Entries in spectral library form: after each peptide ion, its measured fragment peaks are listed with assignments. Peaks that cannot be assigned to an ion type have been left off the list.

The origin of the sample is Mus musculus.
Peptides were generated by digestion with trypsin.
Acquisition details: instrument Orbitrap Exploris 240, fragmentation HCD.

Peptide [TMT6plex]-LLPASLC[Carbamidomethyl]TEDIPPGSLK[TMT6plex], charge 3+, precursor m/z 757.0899
133.0411=12.9 C(cam) immonium
155.0793=7.3 internal-PG
183.1104=5.2 internal-SL-H2O
201.1198=5.5 internal-SL
230.1663=48.6 tag ion
231.0939=6.3 internal-TE
262.0813=4.9 internal-C[Carbamidomethyl]T
315.2546=7.1 a1+
343.2485=22.1 b1+
346.1190=7.3 internal-TED
356.7262=6.3 y5-H2O++
365.7313=37.3 y5++
376.2698=54.1 y1+
414.2567=85.3 y6++
456.3309=54.6 b2+
489.3525=14.2 y2+
506.1465=8.7 internal-C[Carbamidomethyl]TED
576.3808=13.8 y3+
624.4183=26.3 b4+
633.4032=42.8 y4+
683.4540=6.9 a5+
693.4370=21.4 b5-H2O+
711.4477=53.9 b5+
730.4529=67.5 y5+
796.5361=10.9 a6+
806.5237=6.7 b6-H2O+
809.4942=6.0 y6-H2O+
824.5302=31.1 b6+
827.5042=100.0 y6+
984.5552=14.3 b7+
1329.6681=36.7 b10+
Match probability: 99%

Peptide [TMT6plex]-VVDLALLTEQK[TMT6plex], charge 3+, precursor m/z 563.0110
187.1410=1.5 internal-LT-CO
197.1253=3.1 internal-LT-H2O
203.0992=7.3 internal-TE-CO
215.1353=1.6 internal-LT
230.1663=13.2 tag ion
231.0938=4.8 internal-TE
301.2388=2.4 a1+
328.1798=1.6 internal-VDL
329.2332=7.2 b1+
376.2696=25.2 y1+
428.3000=4.0 b2+
486.3176=1.6 y2-H2O+
487.3000=13.1 y2-NH3+
504.3264=29.1 y2+
543.3252=44.4 b3+
615.3553=6.1 y3-H2O+
633.3669=18.3 y3+
656.4074=44.9 b4+
699.4483=6.5 a5+
717.3865=2.5 y4-NH3+
727.4424=100.0 b5+
734.4119=27.6 y4+
812.5309=3.6 a6+
829.4858=2.0 y5-H2O+
840.5248=27.4 b6+
847.4953=5.1 y5+
Match probability: 99%

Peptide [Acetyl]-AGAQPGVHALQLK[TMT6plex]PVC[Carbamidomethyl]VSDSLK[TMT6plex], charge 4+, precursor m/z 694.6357
110.0698=41.4 H immonium
114.0534=37.2 b1+
133.0412=6.7 C(cam) immonium
155.0793=11.7 internal-PG
169.1310=10.3 internal-PV-CO
171.0738=100.0 b2+
181.1057=5.8 internal-HA-CO
197.1253=8.4 internal-PV
200.0998=11.5 internal-AQ
209.1000=18.7 internal-HA
214.1153=23.4 a3+
230.1664=57.1 tag ion
242.1098=59.5 b3+
257.1205=13.0 internal-GAQ
357.1537=16.7 internal-PVC[Carbamidomethyl]
376.2699=80.0 y1+
391.2029=19.1 internal-PGVH
450.2389=5.9 internal-HALQ
462.2388=25.9 internal-PGVHA
471.3421=9.5 y2-H2O+
489.3523=34.8 y2+
575.3209=17.1 internal-PGVHAL
576.3829=67.9 y3+
599.3987=15.6 internal-QLK[TMT6plex]
691.4073=33.8 y4+
712.4799=20.3 internal-LQLK[TMT6plex]
760.4277=7.5 y5-H2O+
771.9382=13.8 b13++
778.4379=56.3 y5+
795.9550=18.5 y10++
802.7891=5.6 y18+++
852.4957=11.4 y11++
877.5048=16.7 y6+
908.0143=6.9 y12-NH3++
916.5272=11.5 y12++
973.0652=15.3 y13++
1008.5836=16.3 y14++
1037.5311=17.0 y7+
1215.6387=7.0 y9-H2O+
1233.6499=44.7 y9+
Match probability: 99%

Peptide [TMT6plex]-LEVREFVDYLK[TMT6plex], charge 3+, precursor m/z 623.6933
120.0791=47.2 F immonium
136.0737=26.8 Y immonium
230.1666=77.9 tag ion
315.2539=7.1 a1+
343.2488=19.9 b1+
364.2321=16.1 b4++
376.2697=58.6 y1+
428.7529=8.0 b5++
444.2949=9.1 a2+
472.2894=40.1 b2+
489.3524=33.4 y2+
502.2837=9.1 b6++
551.8184=7.4 b7++
571.3557=19.8 b3+
609.3304=100.0 b8++
652.4131=71.3 y3+
690.8609=15.5 b9++
699.3936=19.4 y9++
710.4282=25.5 b4-NH3+
763.9089=6.3 y10++
767.4353=35.8 y4+
839.4682=47.7 b5-NH3+
866.5004=10.4 y5+
986.5327=15.2 b6-NH3+
1013.5719=9.0 y6+
1200.6250=15.9 b8-NH3+
1217.6492=16.3 b8+
Match probability: 99%

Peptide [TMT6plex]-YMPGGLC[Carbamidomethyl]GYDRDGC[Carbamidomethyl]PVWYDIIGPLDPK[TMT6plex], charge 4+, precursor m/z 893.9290
133.0411=3.2 C(cam) immonium
136.0737=9.1 Y immonium
155.0793=6.4 internal-PG
159.0893=21.5 W immonium
169.1309=5.0 internal-PV-CO
183.1463=7.8 internal-PL-CO
197.1255=3.0 internal-PV
211.1408=2.8 internal-PL
230.1664=16.8 tag ion
268.1611=3.0 internal-IGP
326.1658=8.1 internal-PLD
365.2333=2.3 a1+
376.2698=13.5 y1+
383.1863=3.7 internal-GPLD
393.2271=12.0 b1+
399.7447=4.1 y5++
465.1689=3.4 internal-WYD
473.3212=100.0 y2+
496.2708=5.4 a2+
524.2655=14.7 b2+
588.3471=10.6 y3+
661.2895=2.3 internal-PVWYD
701.4271=3.7 y4+
735.3581=5.2 b5+
798.4783=10.3 y5+
807.8496=4.3 b12++
848.4421=4.1 b6+
855.4988=15.4 y6+
916.3783=10.7 b14++
916.8768=19.3 b14++ 13C
964.9028=4.5 b15++
968.5811=3.3 y7+
1014.4349=17.2 b16++
1014.9362=26.0 b16++ 13C
1107.4777=2.5 b17++
1246.5144=12.1 b19++
1343.5710=2.4 b10+
Match probability: 99%

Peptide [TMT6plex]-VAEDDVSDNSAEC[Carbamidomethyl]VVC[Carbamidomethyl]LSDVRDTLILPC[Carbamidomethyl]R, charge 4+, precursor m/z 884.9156
133.0410=7.6 C(cam) immonium
175.1163=13.4 y1+
184.0688=3.1 internal-NS-H2O
202.0789=4.7 internal-NS
230.1662=8.0 tag ion
232.1078=8.4 internal-C[Carbamidomethyl]V-CO
260.1023=6.4 internal-C[Carbamidomethyl]V
290.0761=3.3 internal-EC[Carbamidomethyl]
299.0941=5.9 internal-SDN-H2O
317.1040=4.4 internal-SDN
318.1178=2.9 y2-NH3+
329.2332=6.6 b1+
400.2693=6.2 b2+
415.1694=14.4 y3-NH3+
432.1953=12.5 y3+
528.2504=3.1 y4-NH3+
529.3102=9.6 b3+
545.2773=9.0 y4+
621.8429=40.4 y10++
644.3336=16.2 b4+
658.3582=5.0 y5+
722.8681=6.5 y12++
741.3450=3.8 b5-H2O+
759.3589=100.0 b5+
771.4442=3.9 y6+
779.4125=5.6 y13++
830.4306=4.5 a6+
858.4260=36.9 b6+
872.4870=13.3 y7+
908.9581=24.3 y15++
909.4594=32.6 y15++ 13C
927.4501=3.6 b7-H2O+
945.4562=14.4 b7+
958.4912=9.3 y16++
958.9937=15.9 y16++ 13C
987.5108=3.7 y8+
1038.5044=12.2 y17++
1039.0073=27.5 y17++ 13C
1060.4814=20.6 b8+
1094.0208=3.8 y18-H2O++
1103.0269=9.8 y18++
1103.5276=22.2 y18++ 13C
1138.5397=5.3 y19++
1139.0444=12.7 y19++ 13C
1174.5194=6.2 b9+
1182.0557=3.6 y20++
1182.5592=8.4 y20++ 13C
1427.7047=3.8 y12-NH3+
Match probability: 99%